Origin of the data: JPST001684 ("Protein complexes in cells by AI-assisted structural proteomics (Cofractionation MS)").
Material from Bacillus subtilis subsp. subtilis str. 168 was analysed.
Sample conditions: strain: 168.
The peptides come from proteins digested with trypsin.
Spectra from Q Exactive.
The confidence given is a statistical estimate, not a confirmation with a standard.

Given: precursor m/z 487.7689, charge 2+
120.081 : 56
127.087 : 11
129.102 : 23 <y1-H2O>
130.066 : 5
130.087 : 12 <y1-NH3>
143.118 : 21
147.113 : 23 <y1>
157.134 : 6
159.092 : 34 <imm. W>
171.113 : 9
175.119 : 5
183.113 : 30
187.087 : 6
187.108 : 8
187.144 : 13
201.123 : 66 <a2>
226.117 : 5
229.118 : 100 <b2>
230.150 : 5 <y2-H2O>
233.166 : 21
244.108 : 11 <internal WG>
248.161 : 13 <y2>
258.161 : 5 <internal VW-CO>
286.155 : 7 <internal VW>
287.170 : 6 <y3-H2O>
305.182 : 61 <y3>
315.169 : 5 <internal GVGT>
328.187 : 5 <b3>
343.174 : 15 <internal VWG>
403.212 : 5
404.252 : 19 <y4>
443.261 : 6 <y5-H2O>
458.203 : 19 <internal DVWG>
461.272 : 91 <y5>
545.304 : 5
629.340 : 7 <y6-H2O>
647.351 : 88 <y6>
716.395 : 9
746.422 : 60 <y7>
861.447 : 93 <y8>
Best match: IDVWGVGTK
Confidence in the match: confident
Modifications: none
Calculated monoisotopic mass: 973.5233 Da
Error: -0.0 ppm
Explained intensity: 78%
Taxon: Bacillus subtilis
Neutral mass: 973.523 Da
Residues the ladder does not order: none